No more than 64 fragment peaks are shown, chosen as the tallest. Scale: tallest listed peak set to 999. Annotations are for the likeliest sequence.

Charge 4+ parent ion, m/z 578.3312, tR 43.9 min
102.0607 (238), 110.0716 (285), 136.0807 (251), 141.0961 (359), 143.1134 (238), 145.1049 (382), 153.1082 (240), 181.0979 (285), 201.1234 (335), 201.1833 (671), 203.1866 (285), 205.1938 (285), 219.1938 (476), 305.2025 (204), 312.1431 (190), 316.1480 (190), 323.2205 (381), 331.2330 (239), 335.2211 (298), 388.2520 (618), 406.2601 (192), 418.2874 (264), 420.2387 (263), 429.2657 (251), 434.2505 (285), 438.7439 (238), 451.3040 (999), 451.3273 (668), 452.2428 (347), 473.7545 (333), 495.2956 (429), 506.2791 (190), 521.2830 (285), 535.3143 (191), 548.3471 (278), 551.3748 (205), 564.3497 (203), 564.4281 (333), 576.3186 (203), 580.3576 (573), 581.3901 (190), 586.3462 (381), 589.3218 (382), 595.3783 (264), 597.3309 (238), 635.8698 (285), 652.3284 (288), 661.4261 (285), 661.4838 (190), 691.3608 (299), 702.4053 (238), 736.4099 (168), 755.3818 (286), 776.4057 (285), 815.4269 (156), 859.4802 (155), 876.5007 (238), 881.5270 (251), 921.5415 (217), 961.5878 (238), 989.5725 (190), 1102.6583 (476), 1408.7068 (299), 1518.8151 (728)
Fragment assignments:
b10: 1518.8151
y4-NH3²⁺: 388.2520
y2: 580.3576
b6: 1102.6583
b5²⁺: 495.2956
b7-H2O²⁺: 586.3462
b8-H2O²⁺: 635.8698
y3-H2O: 661.4261
b9²⁺: 702.4053
b4: 876.5007
a5: 961.5878
b5: 989.5725
b4-NH3: 859.4802
Top candidate: (itraq8)-RWQTLLSVDDLVEK(itraq8)
Assignment confidence: 0.90
Elemental formula: C90[13C]14H172N26[15N]2O30
Intensity explained: 24%
Backbone bonds with an ion: 6 of 13
Organism: Felis catus

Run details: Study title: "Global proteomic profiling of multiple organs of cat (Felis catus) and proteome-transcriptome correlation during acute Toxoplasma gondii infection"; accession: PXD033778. Taxonomy: Felis catus. Experimental condition: time: 7 days post-infection. Digested with trypsin. The spectra were recorded on TripleTOF 5600.